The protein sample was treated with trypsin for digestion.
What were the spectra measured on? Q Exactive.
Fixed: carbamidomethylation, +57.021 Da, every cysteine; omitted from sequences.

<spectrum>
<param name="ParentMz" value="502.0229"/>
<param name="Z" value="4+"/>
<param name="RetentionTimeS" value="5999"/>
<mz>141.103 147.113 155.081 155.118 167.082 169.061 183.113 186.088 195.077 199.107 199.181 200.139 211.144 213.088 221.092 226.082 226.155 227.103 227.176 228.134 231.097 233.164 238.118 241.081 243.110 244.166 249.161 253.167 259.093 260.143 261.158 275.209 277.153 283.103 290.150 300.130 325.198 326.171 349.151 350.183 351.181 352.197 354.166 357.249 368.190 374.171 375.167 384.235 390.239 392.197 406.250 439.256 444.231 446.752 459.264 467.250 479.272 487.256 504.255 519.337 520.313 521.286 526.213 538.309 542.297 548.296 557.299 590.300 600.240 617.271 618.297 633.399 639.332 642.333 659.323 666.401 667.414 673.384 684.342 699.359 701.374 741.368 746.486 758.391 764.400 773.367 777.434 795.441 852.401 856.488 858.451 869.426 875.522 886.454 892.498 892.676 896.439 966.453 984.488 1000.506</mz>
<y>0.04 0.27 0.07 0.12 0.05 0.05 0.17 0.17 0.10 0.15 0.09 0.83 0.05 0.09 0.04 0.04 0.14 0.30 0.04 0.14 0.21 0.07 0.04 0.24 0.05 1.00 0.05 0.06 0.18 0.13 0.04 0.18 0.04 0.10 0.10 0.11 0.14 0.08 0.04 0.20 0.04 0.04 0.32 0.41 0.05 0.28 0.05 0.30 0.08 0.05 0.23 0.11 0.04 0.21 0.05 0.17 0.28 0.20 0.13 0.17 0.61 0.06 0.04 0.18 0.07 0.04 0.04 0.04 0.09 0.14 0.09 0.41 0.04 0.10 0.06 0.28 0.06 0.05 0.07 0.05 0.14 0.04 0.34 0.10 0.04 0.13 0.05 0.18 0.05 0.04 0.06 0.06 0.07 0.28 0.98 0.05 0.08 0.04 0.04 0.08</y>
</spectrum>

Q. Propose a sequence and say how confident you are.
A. NLRPGYGQNLPEFIMKK (almost certain, 99%)

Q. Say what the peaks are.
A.
147.113 y1
275.209 y2
406.250 y3
519.337 y4
666.401 y5
795.441 y6
892.498 y7
446.752 y7++
228.134 b2
384.235 b3
538.309 b5
701.374 b6
758.391 b7
886.454 b8
1000.506 b9
557.299 b10++
777.434 y6-H2O
521.286 b5-NH3
684.342 b6-NH3
741.368 b7-NH3
869.426 b8-NH3
548.296 b10-H2O++
200.139 a2
300.130 internal GQN
349.151 internal YGQ
374.171 internal PEF
375.167 internal PGYG
487.256 internal LPEF
617.271 internal PGYGQN
618.297 internal PEFIM

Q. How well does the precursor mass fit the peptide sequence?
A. Calculated m/z: 502.0227; error: +0.5 ppm.

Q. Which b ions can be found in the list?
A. b2, b3, b5, b6, b7, b8, b9 and b10.